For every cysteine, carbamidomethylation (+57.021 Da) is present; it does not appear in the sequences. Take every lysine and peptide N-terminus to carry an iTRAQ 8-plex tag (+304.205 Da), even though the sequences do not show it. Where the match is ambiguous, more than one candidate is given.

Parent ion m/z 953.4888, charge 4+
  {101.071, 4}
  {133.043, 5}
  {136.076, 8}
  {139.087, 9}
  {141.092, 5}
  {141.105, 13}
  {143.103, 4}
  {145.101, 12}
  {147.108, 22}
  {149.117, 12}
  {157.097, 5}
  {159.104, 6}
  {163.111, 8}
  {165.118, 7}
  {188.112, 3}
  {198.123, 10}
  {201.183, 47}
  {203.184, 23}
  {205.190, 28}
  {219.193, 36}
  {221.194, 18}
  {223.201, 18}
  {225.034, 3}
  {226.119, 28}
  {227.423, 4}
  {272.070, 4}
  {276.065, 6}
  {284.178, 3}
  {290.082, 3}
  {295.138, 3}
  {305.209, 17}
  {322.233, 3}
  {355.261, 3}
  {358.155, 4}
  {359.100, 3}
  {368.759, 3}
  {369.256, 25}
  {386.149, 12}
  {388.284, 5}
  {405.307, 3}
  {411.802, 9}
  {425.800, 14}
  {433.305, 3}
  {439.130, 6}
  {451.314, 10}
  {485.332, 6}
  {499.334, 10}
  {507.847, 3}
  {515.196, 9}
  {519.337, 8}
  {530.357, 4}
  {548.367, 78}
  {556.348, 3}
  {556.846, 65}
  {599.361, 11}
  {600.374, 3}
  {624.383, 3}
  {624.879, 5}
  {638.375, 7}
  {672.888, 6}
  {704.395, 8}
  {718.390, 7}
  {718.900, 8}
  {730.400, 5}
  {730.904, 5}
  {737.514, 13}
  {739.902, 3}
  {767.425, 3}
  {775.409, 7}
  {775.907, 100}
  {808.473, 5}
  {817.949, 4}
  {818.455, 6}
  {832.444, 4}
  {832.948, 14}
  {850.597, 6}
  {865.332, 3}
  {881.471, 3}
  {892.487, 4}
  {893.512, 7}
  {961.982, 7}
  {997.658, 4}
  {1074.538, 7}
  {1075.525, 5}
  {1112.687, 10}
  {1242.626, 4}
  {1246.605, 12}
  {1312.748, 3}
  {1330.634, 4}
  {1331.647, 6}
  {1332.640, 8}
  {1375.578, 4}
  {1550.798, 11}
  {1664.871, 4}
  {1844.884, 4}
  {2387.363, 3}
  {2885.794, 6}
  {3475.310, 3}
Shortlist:
* KLFDYCDIPQCESSFDCGKPK [99%]
Calculated mass: 3809.9502 Da | Precursor mass error: -6.3 ppm | Backbone bonds with an ion: 15 of 20 | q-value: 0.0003 | Precursor neutral mass: 3809.926 Da | Residues the ladder does not order: P9-Q10, C11-S14, G18-K19
Marked peaks: y1 = 451.314, y2 = 548.367, y4++ = 519.337, y5++ = 599.361, y6 = 1312.748, y7++ = 730.400, y11++ = 961.982, y13++ = 1074.538, b1 = 737.514, b1++ = 369.256, b2 = 850.597, b2++ = 425.800, b3 = 997.658, b3++ = 499.334, b4 = 1112.687, b4++ = 556.846, b5++ = 638.375, b6++ = 718.390, b7 = 1550.798, b7++ = 775.907, b8++ = 832.444, y1-H2O = 433.305, y2-H2O = 530.357, internal PQC = 386.149, imm Q = 101.071, imm C(cam) = 133.043, imm Y = 136.076, cleaved tag = 305.209, y7++ isotope = 730.904

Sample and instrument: Source species: Capra hircus. Recorded for this sample: strain: Anhui white goat; material: ovary; itraq mix: prepubertal and pubertal ovaries. Peptides were produced with trypsin as the protease. Instrument of acquisition: Q Exactive HF.